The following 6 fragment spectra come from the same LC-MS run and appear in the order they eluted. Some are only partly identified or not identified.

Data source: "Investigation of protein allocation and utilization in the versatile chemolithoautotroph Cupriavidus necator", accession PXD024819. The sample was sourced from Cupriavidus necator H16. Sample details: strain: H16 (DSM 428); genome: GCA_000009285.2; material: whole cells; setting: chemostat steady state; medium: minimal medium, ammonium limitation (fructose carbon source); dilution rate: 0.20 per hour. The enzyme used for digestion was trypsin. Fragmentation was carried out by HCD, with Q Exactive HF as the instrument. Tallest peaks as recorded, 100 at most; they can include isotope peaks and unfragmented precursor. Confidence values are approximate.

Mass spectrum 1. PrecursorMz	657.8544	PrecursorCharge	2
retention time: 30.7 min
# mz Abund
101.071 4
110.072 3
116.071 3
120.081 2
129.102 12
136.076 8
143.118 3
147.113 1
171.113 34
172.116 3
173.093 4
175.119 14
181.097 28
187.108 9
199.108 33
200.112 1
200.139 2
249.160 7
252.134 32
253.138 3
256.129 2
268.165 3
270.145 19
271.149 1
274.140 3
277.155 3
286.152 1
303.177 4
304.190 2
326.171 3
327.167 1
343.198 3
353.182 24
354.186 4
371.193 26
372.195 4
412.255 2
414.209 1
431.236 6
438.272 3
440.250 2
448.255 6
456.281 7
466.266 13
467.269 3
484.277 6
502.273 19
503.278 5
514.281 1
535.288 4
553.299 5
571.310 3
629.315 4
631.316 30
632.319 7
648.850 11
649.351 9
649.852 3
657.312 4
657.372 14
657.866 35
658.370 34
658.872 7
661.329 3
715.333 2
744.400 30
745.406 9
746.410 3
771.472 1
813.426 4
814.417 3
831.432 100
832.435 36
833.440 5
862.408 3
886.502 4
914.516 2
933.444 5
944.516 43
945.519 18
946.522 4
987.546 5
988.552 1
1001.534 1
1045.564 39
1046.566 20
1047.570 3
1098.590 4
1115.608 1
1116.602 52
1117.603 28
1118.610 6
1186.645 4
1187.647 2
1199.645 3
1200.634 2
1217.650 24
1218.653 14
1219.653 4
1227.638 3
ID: PTATLSLEAQQR - almost certain
Modified residues: none
Molecular formula: C55H95N17O20
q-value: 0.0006
Neutral mass: 1313.694 Da
Order taken from the database: none
Fragment annotation:
175.119  y1 +R
303.177  y2 +Q
431.236  y3 +Q
502.273  y4 +A
631.316  y5 +E
744.400  y6 +L
831.432  y7 +S
944.516  y8 +L
1045.564  y9 +T
1116.602  y10 +A
1217.650  y11 +T
199.108  b2 +PT
270.145  b3 +A
371.193  b4 +T
484.277  b5 +L
571.310  b6 +S
286.152  y2-17
414.209  y3-17
514.281  y9-18^2
1098.590  y10-18
1199.645  y11-18
181.097  b2-18
252.134  b3-18
353.182  b4-18
466.266  b5-18
553.299  b6-18
171.113  a2
343.198  a4
456.281  a5
648.850  parent-18^2
173.093  TA internal
256.129  TAT-18 internal
274.140  TAT internal
101.071  imm(Q)
172.116  a2 iso1
200.112  b2 iso1
253.138  b3-18 iso1
271.149  b3 iso1
354.186  b4-18 iso1
372.195  b4 iso1
467.269  b5-18 iso1
503.278  y4 iso1
632.319  y5 iso1
649.351  parent-18^2 iso1
649.852  parent-18^2 iso2
745.406  y6 iso1
746.410  y6 iso2
832.435  y7 iso1
833.440  y7 iso2
945.519  y8 iso1
946.522  y8 iso2
1046.566  y9 iso1
1047.570  y9 iso2
1117.603  y10 iso1
1118.610  y10 iso2
1218.653  y11 iso1
1219.653  y11 iso2

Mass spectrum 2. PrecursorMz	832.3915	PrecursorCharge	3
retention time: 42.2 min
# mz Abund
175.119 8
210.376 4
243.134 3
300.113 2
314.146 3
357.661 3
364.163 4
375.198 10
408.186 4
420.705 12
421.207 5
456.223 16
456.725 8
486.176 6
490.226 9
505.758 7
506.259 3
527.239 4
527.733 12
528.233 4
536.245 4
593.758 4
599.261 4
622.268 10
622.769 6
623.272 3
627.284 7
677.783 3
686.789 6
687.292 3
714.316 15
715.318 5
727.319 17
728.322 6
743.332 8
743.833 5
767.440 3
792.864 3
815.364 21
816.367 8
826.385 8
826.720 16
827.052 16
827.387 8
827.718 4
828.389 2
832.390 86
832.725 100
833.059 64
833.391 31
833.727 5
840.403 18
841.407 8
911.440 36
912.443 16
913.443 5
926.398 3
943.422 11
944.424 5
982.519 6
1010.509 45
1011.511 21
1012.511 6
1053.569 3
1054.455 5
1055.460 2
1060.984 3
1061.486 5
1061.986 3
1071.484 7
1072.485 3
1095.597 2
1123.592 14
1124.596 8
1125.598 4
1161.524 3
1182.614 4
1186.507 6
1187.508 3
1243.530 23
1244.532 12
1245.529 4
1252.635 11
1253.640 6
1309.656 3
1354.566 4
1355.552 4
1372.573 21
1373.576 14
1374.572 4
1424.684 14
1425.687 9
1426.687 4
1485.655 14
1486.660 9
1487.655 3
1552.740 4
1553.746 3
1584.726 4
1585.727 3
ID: C[Pyro-carbamidomethyl]RADLQLAVIEGDQQTSHDAER - more likely than not
Neutral mass: 2494.153 Da
Fragment annotation:
175.119  y1 +R
375.198  y3 +AE
490.226  y4 +D
627.284  y5 +H
314.146  y5^2
714.316  y6 +S
357.661  y6^2
815.364  y7 +T
408.186  y7^2
943.422  y8 +Q
1071.484  y9 +Q
536.245  y9^2
1186.507  y10 +D
593.758  y10^2
1243.530  y11 +G
622.268  y11^2
1372.573  y12 +E
686.789  y12^2
1485.655  y13 +I
743.332  y13^2
1584.726  y14 +V
792.864  y14^2
300.113  b2 +C[Pyro-carbamidomethyl]R
486.176  b4 +AD
599.261  b5 +L
727.319  b6 +Q
364.163  b6^2
840.403  b7 +L
420.705  b7^2
911.440  b8 +A
456.223  b8^2
1010.509  b9 +V
505.758  b9^2
1123.592  b10 +I
1252.635  b11 +E
1309.656  b12 +G
1424.684  b13 +D
1552.740  b14 +Q
1060.984  b19^2
926.398  y8-17
1054.455  y9-17
527.239  y9-18^2
527.733  y9-17^2
1354.566  y12-18
1355.552  y12-17
677.783  y12-18^2
982.519  a9
1095.597  a10
826.385  parent-18^3
826.720  parent-17^3
832.390  parent^3
243.134  IE internal
421.207  b7^2 iso1
456.725  b8^2 iso1
506.259  b9^2 iso1
528.233  y9-17^2 iso1
622.769  y11^2 iso1
623.272  y11^2 iso2
687.292  y12^2 iso1
715.318  y6 iso1
728.322  b6 iso1
743.833  y13^2 iso1
816.367  y7 iso1
827.052  parent-17^3 iso1
827.387  parent-17^3 iso2
827.718  parent-17^3 iso3
832.725  parent^3 iso1
833.059  parent^3 iso2
833.391  parent^3 iso3
841.407  b7 iso1
912.443  b8 iso1
913.443  b8 iso2
944.424  y8 iso1
1011.511  b9 iso1
1012.511  b9 iso2
1055.460  y9-17 iso1
1061.486  b19^2 iso1
1061.986  b19^2 iso2
1072.485  y9 iso1
1124.596  b10 iso1
1125.598  b10 iso2
1187.508  y10 iso1
1244.532  y11 iso1
1245.529  y11 iso2
1253.640  b11 iso1
1373.576  y12 iso1
1374.572  y12 iso2
1425.687  b13 iso1
1426.687  b13 iso2
1486.660  y13 iso1
1487.655  y13 iso2
1553.746  b14 iso1
1585.727  y14 iso1

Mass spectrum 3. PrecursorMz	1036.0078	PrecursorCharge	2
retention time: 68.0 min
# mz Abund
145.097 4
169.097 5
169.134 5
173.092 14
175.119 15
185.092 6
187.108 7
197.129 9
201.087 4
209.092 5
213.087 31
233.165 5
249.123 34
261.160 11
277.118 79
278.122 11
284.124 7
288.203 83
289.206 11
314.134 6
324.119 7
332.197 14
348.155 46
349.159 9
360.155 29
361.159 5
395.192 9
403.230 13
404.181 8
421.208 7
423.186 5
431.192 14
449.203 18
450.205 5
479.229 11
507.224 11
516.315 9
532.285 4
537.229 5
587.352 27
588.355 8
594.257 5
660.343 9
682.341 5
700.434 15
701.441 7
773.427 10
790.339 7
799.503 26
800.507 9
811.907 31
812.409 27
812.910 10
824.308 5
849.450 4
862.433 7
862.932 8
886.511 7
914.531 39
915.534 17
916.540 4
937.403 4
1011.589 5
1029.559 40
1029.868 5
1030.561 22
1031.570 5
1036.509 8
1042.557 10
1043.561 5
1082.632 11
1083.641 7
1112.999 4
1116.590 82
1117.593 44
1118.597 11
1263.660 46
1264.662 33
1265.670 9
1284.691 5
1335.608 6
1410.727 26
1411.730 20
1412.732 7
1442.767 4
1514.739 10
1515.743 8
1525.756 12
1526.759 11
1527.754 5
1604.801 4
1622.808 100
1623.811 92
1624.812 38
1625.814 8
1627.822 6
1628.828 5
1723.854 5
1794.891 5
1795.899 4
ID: FEATPDFFSN[Deamidated]DVIALDLR - almost certain
Modified residues: deamidation on N10
Molecular formula: C95H139N21O31
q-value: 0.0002
From protein: Probable septum site-determining protein MinC (minC, Q0KFI3)
Position in protein: 39-56
Neutral mass: 2070.001 Da
Order taken from the database: F1-E2
Fragment annotation:
175.119  y1 +R
288.203  y2 +L
403.230  y3 +D
516.315  y4 +L
587.352  y5 +A
700.434  y6 +I
799.503  y7 +V
914.531  y8 +D
1029.559  y9 +N[Deamidated]
1116.590  y10 +S
1263.660  y11 +F
1410.727  y12 +F
1525.756  y13 +D
1622.808  y14 +P
811.907  y14^2
1723.854  y15 +T
862.433  y15^2
1794.891  y16 +A
277.118  b2 +FE
348.155  b3 +A
449.203  b4 +T
1604.801  y14-18
431.192  b4-18
790.339  b7-18
937.403  b8-18
249.123  a2
421.208  a4
145.097  AT-28 internal
173.092  AT internal
185.092  PD-28 internal
201.087  EA internal
213.087  PD internal
314.134  TPD internal
360.155  PDF internal
507.224  PDFF internal
594.257  PDFFS internal
278.122  b2 iso1
289.206  y2 iso1
349.159  b3 iso1
361.159  PDF internal iso1
450.205  b4 iso1
588.355  y5 iso1
701.441  y6 iso1
800.507  y7 iso1
812.409  y14^2 iso1
812.910  y14^2 iso2
862.932  y15^2 iso1
915.534  y8 iso1
916.540  y8 iso2
1030.561  y9 iso1
1031.570  y9 iso2
1117.593  y10 iso1
1118.597  y10 iso2
1264.662  y11 iso1
1265.670  y11 iso2
1411.730  y12 iso1
1412.732  y12 iso2
1526.759  y13 iso1
1527.754  y13 iso2
1623.811  y14 iso1
1624.812  y14 iso2
1625.814  y14 iso3
1795.899  y16 iso1

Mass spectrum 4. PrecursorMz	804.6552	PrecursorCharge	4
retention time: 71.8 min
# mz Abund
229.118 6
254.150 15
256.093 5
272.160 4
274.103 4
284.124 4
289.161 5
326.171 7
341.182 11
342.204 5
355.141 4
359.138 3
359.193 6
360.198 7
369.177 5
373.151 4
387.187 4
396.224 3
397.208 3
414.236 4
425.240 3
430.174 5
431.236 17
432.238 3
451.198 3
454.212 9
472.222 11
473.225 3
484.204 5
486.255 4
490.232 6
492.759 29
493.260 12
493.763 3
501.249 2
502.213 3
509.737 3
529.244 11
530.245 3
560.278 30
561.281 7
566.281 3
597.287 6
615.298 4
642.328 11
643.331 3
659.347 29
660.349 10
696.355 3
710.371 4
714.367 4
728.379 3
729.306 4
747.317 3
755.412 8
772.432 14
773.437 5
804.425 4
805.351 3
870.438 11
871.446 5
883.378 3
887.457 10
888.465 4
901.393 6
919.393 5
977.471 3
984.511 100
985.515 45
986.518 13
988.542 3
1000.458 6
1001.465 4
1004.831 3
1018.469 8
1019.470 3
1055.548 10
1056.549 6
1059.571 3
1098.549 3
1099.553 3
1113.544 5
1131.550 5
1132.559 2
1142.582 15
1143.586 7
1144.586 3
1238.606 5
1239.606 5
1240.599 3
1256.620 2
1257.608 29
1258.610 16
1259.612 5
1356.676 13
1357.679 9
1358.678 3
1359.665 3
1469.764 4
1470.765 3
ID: ATVSMPC[Carbamidomethyl]TAVLIDLDGTLVDSAPDIVEAANR at M+1 - almost certain
Modified residues: carbamidomethylation on C7
Molecular formula: C136H228N36O49S2
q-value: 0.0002
Neutral mass: 3214.592 Da (M+1 peak)
Order taken from the database: A1-V3, P6-C7, T8-A9, I12-D13, L14-T17, N30-R31
Fragment annotation:
289.161  y2 +NR
360.198  y3 +A
431.236  y4 +A
560.278  y5 +E
659.347  y6 +V
772.432  y7 +I
887.457  y8 +D
984.511  y9 +P
492.759  y9^2
1055.548  y10 +A
1142.582  y11 +S
1257.608  y12 +D
1356.676  y13 +V
1469.764  y14 +L
272.160  b3 +ATV
359.193  b4 +S
490.232  b5 +M
747.317  b7 +PC[Carbamidomethyl]
919.393  b9 +TA
1018.469  b10 +V
1131.550  b11 +L
1359.665  b13 +ID
755.412  y7-17
870.438  y8-17
977.471  y19-17^2
254.150  b3-18
341.182  b4-18
472.222  b5-18
729.306  b7-18
901.393  b9-18
1000.458  b10-18
1113.544  b11-18
229.118  ID internal
256.093  DGT-18 internal
274.103  DGT internal
284.124  APD internal
326.171  PDI internal
342.204  LID internal
359.138  PC[Carbamidomethyl]T internal
387.187  LDGT internal
397.208  APDI internal
425.240  PDIV internal
430.174  PC[Carbamidomethyl]TA internal
529.244  PC[Carbamidomethyl]TAV internal
642.328  PC[Carbamidomethyl]TAVL internal
432.238  y4 iso1
473.225  b5-18 iso1
493.260  y9^2 iso1
493.763  y9^2 iso2
530.245  PC[Carbamidomethyl]TAV internal iso1
561.281  y5 iso1
643.331  PC[Carbamidomethyl]TAVL internal iso1
660.349  y6 iso1
773.437  y7 iso1
871.446  y8-17 iso1
888.465  y8 iso1
985.515  y9 iso1
986.518  y9 iso2
1001.465  b10-18 iso1
1019.470  b10 iso1
1056.549  y10 iso1
1132.559  b11 iso1
1143.586  y11 iso1
1144.586  y11 iso2
1258.610  y12 iso1
1259.612  y12 iso2
1357.679  y13 iso1
1358.678  y13 iso2
1470.765  y14 iso1

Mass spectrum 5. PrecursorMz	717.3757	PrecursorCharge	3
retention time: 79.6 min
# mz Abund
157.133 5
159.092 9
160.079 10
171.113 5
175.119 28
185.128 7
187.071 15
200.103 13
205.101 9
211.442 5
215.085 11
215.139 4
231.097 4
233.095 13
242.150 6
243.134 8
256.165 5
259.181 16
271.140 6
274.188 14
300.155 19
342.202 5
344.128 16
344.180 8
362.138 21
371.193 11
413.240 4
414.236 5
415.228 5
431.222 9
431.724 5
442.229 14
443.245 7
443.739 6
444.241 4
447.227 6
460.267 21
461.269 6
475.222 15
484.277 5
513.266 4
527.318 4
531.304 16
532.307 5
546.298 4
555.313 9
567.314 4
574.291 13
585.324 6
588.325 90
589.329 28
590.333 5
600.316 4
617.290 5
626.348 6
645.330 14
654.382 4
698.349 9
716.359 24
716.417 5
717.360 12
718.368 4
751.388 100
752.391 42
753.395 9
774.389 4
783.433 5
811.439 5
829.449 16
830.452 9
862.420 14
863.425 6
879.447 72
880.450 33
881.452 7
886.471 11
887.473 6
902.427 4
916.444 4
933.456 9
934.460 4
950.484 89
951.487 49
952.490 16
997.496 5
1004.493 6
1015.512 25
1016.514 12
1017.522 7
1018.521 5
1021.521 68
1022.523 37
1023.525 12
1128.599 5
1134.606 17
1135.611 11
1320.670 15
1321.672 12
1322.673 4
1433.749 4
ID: MTELVAALGELAAQYGAWVR at M+1 - almost certain
Modified residues: none
Molecular formula: C97H153N25O28S
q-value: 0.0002
From protein: Ribosomal protein uS12 methylthiotransferase RimO (rimO, Q0KBP2)
Position in protein: 214-233
Neutral mass: 2149.105 Da (M+1 peak)
Order taken from the database: M1-T2
Fragment annotation:
175.119  y1 +R
274.188  y2 +V
460.267  y3 +W
531.304  y4 +A
588.325  y5 +G
751.388  y6 +Y
879.447  y7 +Q
950.484  y8 +A
1021.521  y9 +A
1134.606  y10 +L
1320.670  y12 +GE
1433.749  y13 +L
233.095  b2 +MT
362.138  b3 +E
475.222  b4 +L
574.291  b5 +V
645.330  b6 +A
829.449  b8 +AL
886.471  b9 +G
1015.512  b10 +E
1128.599  b11 +L
443.245  y3-17
862.420  y7-17
933.456  y8-17
1004.493  y9-17
215.085  b2-18
344.128  b3-18
698.349  b7-18
811.439  b8-18
997.496  b10-18
205.101  a2
447.227  a4
546.298  a5
157.133  AL-28 internal
171.113  VA internal
185.128  AL internal
187.071  GE internal
200.103  AQ internal
215.139  EL-28 internal
231.097  TE internal
242.150  VAA internal
243.134  EL internal
256.165  AAL internal
271.140  AAQ internal
300.155  LGE internal
342.202  ELV internal
344.180  TEL internal
371.193  ALGE internal
413.240  ELVA internal
159.092  imm(W)
461.269  y3 iso1
532.307  y4 iso1
589.329  y5 iso1
590.333  y5 iso2
752.391  y6 iso1
753.395  y6 iso2
830.452  b8 iso1
863.425  y7-17 iso1
880.450  y7 iso1
881.452  y7 iso2
887.473  b9 iso1
934.460  y8-17 iso1
951.487  y8 iso1
952.490  y8 iso2
1016.514  b10 iso1
1017.522  b10 iso2
1018.521  b10 iso3
1022.523  y9 iso1
1023.525  y9 iso2
1135.611  y10 iso1
1321.672  y12 iso1
1322.673  y12 iso2

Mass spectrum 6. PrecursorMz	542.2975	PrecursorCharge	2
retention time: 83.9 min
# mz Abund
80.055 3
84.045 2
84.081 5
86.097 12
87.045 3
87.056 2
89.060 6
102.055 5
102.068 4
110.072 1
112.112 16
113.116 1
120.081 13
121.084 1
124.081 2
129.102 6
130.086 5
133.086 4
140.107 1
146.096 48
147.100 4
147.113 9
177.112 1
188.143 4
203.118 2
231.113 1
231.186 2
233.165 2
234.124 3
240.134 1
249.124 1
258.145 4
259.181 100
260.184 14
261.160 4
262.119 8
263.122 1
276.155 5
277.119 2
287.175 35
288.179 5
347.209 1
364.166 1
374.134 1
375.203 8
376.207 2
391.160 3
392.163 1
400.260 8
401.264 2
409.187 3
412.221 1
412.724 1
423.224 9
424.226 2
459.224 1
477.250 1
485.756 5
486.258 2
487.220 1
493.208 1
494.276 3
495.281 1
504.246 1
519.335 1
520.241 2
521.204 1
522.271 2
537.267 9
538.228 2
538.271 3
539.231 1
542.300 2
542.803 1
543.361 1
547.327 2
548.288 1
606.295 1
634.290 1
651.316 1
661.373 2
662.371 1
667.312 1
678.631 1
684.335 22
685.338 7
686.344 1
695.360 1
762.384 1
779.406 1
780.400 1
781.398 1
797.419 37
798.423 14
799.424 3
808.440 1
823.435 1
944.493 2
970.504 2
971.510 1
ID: [Delta:H(2)C(2)]-LFLFNFEK - about even
Neutral mass: 1082.580 Da
Fragment annotation:
147.113  y1 +K
276.155  y2 +E
423.224  y3 +F
537.267  y4 +N
684.335  y5 +F
797.419  y6 +L
944.493  y7 +F
140.107  b1 +[Delta:H(2)C(2)]-L
287.175  b2 +F
400.260  b3 +L
547.327  b4 +F
661.373  b5 +N
808.440  b6 +F
129.102  y1-18
130.086  y1-17
258.145  y2-18
520.241  y4-17
667.312  y5-17
779.406  y6-18
780.400  y6-17
112.112  a1
259.181  a2
519.335  a4
542.300  parent^2
233.165  FL-28 internal
234.124  FN-28 internal
249.124  FE-28 internal
261.160  FL internal
262.119  FN internal
277.119  FE internal
375.203  LFN internal
391.160  NFE internal
409.187  FNF internal
522.271  FLFN internal
538.228  FNFE internal
84.045  imm(E-18)
84.081  imm(K-17)
86.097  imm(L/I)
87.056  imm(N)
102.055  imm(E)
120.081  imm(F)
113.116  a1 iso1
121.084  imm(F) iso1
260.184  a2 iso1
263.122  FN internal iso1
288.179  b2 iso1
376.207  LFN internal iso1
392.163  NFE internal iso1
401.264  b3 iso1
424.226  y3 iso1
538.271  y4 iso1
539.231  FNFE internal iso1
542.803  parent^2 iso1
662.371  b5 iso1
685.338  y5 iso1
686.344  y5 iso2
781.398  y6-17 iso1
798.423  y6 iso1
799.424  y6 iso2